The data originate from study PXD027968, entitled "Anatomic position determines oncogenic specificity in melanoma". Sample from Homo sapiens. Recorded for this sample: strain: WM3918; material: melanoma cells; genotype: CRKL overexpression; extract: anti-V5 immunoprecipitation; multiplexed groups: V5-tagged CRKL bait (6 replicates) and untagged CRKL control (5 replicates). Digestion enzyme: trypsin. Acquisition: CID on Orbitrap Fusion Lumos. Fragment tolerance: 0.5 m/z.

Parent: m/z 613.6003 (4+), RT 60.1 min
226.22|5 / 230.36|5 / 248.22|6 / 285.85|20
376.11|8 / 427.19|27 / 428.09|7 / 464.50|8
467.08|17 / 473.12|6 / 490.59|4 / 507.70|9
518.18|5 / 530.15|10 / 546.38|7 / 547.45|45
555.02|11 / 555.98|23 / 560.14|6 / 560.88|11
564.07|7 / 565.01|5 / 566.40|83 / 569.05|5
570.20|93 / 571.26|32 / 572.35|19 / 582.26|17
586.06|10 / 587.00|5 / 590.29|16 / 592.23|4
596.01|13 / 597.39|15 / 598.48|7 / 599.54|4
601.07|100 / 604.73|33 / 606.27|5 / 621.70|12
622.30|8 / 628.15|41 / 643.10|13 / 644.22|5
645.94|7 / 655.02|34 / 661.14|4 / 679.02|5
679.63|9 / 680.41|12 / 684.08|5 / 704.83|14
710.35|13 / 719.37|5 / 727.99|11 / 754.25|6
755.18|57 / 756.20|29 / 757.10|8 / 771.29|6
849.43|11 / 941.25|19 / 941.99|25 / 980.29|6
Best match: [+229.1629]-GQDPGAPQLQSESK[+229.1629]PPK[+229.1629]
Conf.: 99%
Molecular formula: C99[13C]12H182N25[15N]3O33
Monoisotopic mass: 2450.3738 Da
Backbone bonds with an ion: 8 of 16
Source protein: G patch domain-containing protein 4 (GPATCH4, Q5T3I0)
Organism: Homo sapiens
What each peak is:
- y3++, 285.85
- y4++, 464.50
- b3, 530.15
- b9++, 547.45
- y11+++, 566.40
- y3, 570.20
- y3 13C, 571.26
- y12+++, 590.29
- b11-H2O++, 645.94
- b11++, 655.02
- b12-H2O++, 710.35
- b12++, 719.37
- b6, 755.18
- b6 13C, 756.20
- y11++, 849.43
- b14++, 941.99